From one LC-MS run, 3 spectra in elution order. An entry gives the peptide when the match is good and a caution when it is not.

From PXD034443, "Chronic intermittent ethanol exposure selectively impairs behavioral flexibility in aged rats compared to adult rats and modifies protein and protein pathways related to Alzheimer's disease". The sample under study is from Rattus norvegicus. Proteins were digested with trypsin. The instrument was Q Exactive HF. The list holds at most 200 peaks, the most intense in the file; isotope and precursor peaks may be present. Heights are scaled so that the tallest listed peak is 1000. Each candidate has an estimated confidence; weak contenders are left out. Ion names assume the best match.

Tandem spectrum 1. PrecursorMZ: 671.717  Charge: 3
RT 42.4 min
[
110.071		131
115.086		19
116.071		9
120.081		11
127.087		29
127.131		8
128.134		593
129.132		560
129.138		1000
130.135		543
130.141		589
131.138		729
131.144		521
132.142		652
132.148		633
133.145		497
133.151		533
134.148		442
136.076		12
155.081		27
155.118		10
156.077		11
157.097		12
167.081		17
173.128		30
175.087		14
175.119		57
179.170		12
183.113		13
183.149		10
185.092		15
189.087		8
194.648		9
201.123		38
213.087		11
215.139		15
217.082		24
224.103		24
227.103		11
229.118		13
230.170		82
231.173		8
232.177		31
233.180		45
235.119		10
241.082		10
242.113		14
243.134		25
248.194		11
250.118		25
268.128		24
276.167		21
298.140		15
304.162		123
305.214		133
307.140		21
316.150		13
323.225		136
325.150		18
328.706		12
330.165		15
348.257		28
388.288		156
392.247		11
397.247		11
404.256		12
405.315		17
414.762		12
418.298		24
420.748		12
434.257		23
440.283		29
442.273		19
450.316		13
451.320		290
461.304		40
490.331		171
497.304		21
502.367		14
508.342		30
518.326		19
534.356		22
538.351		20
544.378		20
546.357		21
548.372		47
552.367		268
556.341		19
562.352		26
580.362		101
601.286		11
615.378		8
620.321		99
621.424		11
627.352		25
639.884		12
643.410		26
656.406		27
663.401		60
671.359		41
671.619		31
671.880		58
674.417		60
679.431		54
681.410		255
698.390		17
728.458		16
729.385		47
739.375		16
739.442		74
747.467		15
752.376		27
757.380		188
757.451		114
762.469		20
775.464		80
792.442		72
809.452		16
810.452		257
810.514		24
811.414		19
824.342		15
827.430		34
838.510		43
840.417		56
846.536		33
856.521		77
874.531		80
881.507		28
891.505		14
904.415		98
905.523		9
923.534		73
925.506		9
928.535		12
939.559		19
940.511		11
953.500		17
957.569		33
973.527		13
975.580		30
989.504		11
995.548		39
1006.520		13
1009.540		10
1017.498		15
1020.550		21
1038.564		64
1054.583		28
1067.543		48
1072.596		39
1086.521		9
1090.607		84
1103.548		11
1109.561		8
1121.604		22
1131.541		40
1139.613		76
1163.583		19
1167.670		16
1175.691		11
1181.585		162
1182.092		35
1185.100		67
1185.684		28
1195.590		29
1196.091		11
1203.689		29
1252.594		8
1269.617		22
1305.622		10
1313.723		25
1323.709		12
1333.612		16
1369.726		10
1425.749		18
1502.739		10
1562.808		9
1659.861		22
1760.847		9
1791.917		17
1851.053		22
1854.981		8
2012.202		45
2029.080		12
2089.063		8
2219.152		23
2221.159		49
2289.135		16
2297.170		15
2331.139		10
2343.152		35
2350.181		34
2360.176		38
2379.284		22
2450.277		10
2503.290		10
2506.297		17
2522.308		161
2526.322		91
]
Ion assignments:
y1	451.32
y2	552.37
y3	681.41
y4	810.45
y5	923.53
y6	1038.56
y7	1139.61
b2	490.33
b4	674.42
b5	775.46
b6	874.53
b7	975.58
b8	1090.61
b9	1203.69
y2-H2O	534.36
y3-H2O	663.40
y4-H2O	792.44
y5-H2O	905.52
y6-H2O	1020.55
y7-H2O	1121.60
b4-H2O	656.41
b4-H2O^2	328.71
b5-H2O	757.45
b6-H2O	856.52
b7-H2O	957.57
b8-H2O	1072.60
b9-H2O	1185.68
a1	405.32
a5	747.47
a6	846.54
a9	1175.69
GPS-H2O internal	224.10
GPS internal	242.11
VTD-H2O internal	298.14
VTD internal	316.15
TDL internal	330.17
PSTVTD internal	601.29
whole tag	305.21
tag reporter	127.13
tag reporter	128.13
tag reporter	129.13
tag reporter	129.14
tag reporter	130.14
tag reporter	130.14
tag reporter	131.14
tag reporter	131.14
tag reporter	132.14
tag reporter	132.15
tag reporter	133.15
tag reporter	133.15
tag reporter	134.15
Rank 1: K(+304.21)GPSTVTDLEETK(+304.21)
Conf.: fairly confident
Other possibilities: (+304.21)-KGPSTVTDLEETK(+304.21) (doubtful)
These differ only in where the modification sits.

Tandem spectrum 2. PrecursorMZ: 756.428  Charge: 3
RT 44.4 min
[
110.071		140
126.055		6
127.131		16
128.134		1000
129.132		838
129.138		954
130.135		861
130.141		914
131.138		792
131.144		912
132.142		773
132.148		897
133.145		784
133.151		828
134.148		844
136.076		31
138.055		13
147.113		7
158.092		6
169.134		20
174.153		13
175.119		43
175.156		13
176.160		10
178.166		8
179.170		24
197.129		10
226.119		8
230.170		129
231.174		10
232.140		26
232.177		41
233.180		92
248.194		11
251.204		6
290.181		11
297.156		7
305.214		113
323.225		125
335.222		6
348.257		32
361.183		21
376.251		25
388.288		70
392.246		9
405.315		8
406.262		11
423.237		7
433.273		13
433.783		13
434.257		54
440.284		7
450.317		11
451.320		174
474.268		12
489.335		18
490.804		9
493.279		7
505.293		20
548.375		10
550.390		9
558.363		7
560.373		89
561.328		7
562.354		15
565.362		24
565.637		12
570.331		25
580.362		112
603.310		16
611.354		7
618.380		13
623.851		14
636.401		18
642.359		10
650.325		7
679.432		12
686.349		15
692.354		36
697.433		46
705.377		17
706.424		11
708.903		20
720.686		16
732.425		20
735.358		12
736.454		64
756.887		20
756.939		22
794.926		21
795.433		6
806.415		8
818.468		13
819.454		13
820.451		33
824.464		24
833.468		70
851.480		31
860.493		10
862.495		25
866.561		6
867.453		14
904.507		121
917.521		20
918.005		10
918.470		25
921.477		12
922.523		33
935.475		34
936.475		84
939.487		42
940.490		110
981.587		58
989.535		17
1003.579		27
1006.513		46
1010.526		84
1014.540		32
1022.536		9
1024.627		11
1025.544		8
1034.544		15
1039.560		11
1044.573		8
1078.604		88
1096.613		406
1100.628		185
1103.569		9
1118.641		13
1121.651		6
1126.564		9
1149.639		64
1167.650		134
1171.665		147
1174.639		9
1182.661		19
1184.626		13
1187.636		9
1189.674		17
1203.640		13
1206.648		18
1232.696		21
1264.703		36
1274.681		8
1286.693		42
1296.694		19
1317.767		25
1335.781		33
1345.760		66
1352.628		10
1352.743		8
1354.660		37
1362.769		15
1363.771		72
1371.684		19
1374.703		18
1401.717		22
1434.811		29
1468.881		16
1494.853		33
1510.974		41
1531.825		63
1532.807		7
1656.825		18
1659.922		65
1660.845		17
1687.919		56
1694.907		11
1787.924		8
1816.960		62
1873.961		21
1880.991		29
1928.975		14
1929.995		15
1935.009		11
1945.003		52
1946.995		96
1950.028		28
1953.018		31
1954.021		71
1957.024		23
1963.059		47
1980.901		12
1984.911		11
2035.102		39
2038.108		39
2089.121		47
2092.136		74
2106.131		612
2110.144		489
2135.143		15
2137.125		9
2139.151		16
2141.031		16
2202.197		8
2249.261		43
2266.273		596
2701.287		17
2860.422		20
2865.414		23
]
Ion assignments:
y1	451.32
y2	580.36
y3	679.43
y4	736.45
y5	833.47
y6	904.51
y7	1003.58
y8	1100.63
y9	1171.67
y10	1286.69
y11	1401.72
y12^2	917.52
b1	434.26
b2	866.56
b2^2	433.78
b3	981.59
b4	1096.61
b5	1167.65
b6	1264.70
b7	1363.77
b8	1434.81
b9	1531.83
b10^2	794.93
b11	1687.92
b12	1816.96
y2-H2O	562.35
y11-H2O^2	692.35
b4-H2O	1078.60
b5-H2O	1149.64
b6-H2O^2	623.85
b7-H2O	1345.76
b8-H2O^2	708.90
a1	406.26
a7	1335.78
a11	1659.92
whole tag	305.21
tag reporter	127.13
tag reporter	128.13
tag reporter	129.13
tag reporter	129.14
tag reporter	130.14
tag reporter	130.14
tag reporter	131.14
tag reporter	131.14
tag reporter	132.14
tag reporter	132.15
tag reporter	133.15
tag reporter	133.15
tag reporter	134.15
b10^2 isotope	795.43
Rank 1: (+304.21)-EK(+304.21)DDAPVAD(-18.01)GVEK(+304.21)
Conf.: leaning

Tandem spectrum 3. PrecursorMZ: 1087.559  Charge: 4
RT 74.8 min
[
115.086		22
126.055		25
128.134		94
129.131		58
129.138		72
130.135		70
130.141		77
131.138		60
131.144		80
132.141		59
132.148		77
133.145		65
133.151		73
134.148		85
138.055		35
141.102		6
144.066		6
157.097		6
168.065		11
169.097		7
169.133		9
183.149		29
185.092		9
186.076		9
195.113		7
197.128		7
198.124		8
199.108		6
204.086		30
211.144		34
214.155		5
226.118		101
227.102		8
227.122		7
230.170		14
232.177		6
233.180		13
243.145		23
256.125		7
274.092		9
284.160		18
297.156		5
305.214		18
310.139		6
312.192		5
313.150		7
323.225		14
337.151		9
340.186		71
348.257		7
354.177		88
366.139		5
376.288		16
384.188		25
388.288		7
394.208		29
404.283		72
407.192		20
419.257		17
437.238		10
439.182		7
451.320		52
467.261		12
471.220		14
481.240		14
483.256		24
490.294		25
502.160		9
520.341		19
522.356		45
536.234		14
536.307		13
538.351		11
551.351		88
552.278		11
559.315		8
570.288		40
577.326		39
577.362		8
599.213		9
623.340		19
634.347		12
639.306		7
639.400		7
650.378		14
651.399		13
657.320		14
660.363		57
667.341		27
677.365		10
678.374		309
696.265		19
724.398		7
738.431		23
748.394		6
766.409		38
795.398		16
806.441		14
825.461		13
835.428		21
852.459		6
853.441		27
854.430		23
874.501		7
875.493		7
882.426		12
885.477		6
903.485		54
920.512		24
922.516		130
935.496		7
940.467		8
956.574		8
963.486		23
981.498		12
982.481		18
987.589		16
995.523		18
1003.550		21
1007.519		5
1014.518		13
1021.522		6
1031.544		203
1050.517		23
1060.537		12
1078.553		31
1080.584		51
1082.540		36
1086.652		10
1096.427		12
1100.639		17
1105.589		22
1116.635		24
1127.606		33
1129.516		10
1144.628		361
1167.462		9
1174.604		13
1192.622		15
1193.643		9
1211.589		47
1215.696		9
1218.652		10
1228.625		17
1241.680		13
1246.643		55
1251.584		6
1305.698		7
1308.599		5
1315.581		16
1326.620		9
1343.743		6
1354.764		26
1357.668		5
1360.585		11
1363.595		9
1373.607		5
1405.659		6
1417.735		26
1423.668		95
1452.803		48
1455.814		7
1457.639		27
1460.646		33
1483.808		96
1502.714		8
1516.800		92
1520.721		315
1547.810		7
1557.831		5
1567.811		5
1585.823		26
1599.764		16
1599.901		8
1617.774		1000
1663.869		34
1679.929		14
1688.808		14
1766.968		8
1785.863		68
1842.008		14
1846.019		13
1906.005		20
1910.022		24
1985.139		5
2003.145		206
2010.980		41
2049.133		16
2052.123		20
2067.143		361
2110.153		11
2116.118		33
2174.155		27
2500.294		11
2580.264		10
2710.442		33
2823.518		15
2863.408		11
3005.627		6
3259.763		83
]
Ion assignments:
y1	451.32
y2	522.36
y3	651.40
y4	738.43
y5	825.46
y6	922.52
y7	1082.54
y8	1211.59
y9	1326.62
y10	1423.67
y11	1520.72
y12	1617.77
y13	1688.81
y14	1785.86
y16	2010.98
y22	2580.26
y25	2863.41
b1	419.26
b2	490.29
b3	577.33
b4	678.37
b6	903.49
b7	1031.54
b8	1144.63
b9	1241.68
b10	1354.76
b11	1483.81
b13	1679.93
b14	1766.97
y9-H2O	1308.60
y10-H2O	1405.66
y11-H2O	1502.71
y12-H2O	1599.76
b3-H2O	559.32
b4-H2O	660.36
b6-H2O	885.48
b7-NH3	1014.52
b8-NH3	1127.61
a4	650.38
a6	875.49
a7	1003.55
a8	1116.64
a11	1455.81
PA-CO internal	141.10
SP-CO internal	157.10
PA internal	169.10
PV-CO internal	169.13
LP-CO internal	183.15
SP internal	185.09
PP internal	195.11
PV internal	197.13
PQ-CO internal	198.12
TP internal	199.11
LP internal	211.14
PQ internal	226.12
EP internal	227.10
PVS internal	284.16
QPA internal	297.16
PPD internal	310.14
SPQ internal	313.15
PLE internal	340.19
PQQ internal	354.18
PTGQ internal	384.19
PQPA internal	394.21
PPPD internal	407.19
PLEP internal	437.24
PPDE internal	439.18
PQQL internal	467.26
PTGQV internal	483.26
PDEC(+57.02) internal	502.16
PPPDE internal	536.23
PLEPV internal	536.31
PTGQVS internal	570.29
PPDEC(+57.02) internal	599.21
PLEPVS internal	623.34
PPPDEC(+57.02) internal	696.27
whole tag	305.21
tag reporter	128.13
tag reporter	129.13
tag reporter	129.14
tag reporter	130.14
tag reporter	130.14
tag reporter	131.14
tag reporter	131.14
tag reporter	132.14
tag reporter	132.15
tag reporter	133.15
tag reporter	133.15
tag reporter	134.15
PQ internal isotope	227.12
Rank 1: (+304.21)-NASTPQQLPLEPVSPTGQVSPQPAPPPDEC(+57.02)PSSEAK(+304.21) via the M+1 peak
Conf.: confident